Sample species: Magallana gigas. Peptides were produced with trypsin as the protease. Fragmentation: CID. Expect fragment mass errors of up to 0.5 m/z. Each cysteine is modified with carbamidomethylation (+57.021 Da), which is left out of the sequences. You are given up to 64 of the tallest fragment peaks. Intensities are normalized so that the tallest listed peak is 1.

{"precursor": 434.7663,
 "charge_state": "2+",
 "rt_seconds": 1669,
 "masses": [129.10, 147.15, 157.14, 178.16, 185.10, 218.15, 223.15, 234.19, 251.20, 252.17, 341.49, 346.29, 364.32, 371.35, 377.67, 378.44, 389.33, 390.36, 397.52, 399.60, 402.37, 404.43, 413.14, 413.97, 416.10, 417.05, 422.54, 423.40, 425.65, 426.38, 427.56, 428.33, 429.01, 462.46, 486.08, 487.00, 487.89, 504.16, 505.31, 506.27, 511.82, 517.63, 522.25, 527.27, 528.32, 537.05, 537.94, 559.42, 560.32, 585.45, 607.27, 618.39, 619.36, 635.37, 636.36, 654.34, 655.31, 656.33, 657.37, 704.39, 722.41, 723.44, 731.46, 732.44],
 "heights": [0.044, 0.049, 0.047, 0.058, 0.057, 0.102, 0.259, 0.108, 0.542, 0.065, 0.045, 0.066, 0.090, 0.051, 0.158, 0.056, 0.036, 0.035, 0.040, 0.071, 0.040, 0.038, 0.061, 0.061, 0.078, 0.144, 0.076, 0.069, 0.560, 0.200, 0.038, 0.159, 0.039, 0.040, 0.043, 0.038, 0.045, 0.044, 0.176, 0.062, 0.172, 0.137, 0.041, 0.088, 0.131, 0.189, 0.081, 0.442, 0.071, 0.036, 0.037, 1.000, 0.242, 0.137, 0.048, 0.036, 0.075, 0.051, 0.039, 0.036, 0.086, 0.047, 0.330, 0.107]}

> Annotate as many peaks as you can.
129.10 is y(1)-H2O | 147.15 is y(1) | 223.15 is a(2) | 234.19 is y(2) | 251.20 is b(2) | 346.29 is b(3)-H2O | 364.32 is b(3) | 425.65 is p-H2O++ | 505.31 is y(5) | 506.27 is y(5) M+1 | 522.25 is b(5) | 618.39 is y(6) | 619.36 is y(6) M+1 | 635.37 is b(6) | 636.36 is b(6) M+1 | 704.39 is b(7)-H2O | 722.41 is b(7) | 723.44 is b(7) M+1 | 731.46 is y(7) | 732.44 is y(7) M+1

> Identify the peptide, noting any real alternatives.
HLITGISK
How sure: high, 99%
Other possibilities: none

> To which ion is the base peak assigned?
At m/z 618.39: y(6), corresponding to the last 6 residues (ITGISK), charge 1+.

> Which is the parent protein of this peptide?
Uncharacterized protein (A0A8W8JJY3), residues 475 to 482; number of other genes with the same peptide: 2.